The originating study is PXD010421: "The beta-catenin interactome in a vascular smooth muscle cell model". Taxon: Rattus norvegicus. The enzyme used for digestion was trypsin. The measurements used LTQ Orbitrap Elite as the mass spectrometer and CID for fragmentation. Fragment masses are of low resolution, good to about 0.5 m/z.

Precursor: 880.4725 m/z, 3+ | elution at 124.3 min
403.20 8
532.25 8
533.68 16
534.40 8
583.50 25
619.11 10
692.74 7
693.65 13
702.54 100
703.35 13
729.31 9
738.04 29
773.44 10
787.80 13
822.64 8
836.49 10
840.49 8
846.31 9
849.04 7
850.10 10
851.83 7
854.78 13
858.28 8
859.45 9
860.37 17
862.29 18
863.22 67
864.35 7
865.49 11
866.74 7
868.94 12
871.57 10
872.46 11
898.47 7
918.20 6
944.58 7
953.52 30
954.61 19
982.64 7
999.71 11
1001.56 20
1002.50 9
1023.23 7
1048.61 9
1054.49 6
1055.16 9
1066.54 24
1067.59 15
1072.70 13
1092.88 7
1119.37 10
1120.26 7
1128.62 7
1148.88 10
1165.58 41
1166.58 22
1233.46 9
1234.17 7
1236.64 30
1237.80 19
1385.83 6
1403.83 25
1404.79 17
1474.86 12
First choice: [+57.0215]-INNVIDNLIVAPGTFEVQIEEVR (prob. 60%); INNVID[+57.0215]NLIVAPGTFEVQIEEVR (prob. 15%)
The doubt is over which residue is modified.
Observed mass: 2638.396 Da
Matched peaks (first sequence): {"y3": 403.20, "y4": 532.25, "y6": 773.44, "y7": 872.46, "y8": 1001.56, "y12": 1403.83, "y12²⁺": 702.54, "y13": 1474.86, "y13²⁺": 738.04, "y14²⁺": 787.80, "b7": 840.49, "b8": 953.52, "b9": 1066.54, "b10": 1165.58, "b11": 1236.64, "b11²⁺": 619.11, "b19²⁺": 1054.49, "b20²⁺": 1119.37, "b22²⁺": 1233.46, "y12-H2O": 1385.83, "b9-H2O": 1048.61, "b10²⁺ or a5": 583.50, "b8 iso1": 954.61, "y8 iso1": 1002.50, "b9 iso1": 1067.59, "b10 iso1": 1166.58, "b11 iso1": 1237.80, "y12 iso1": 1404.79}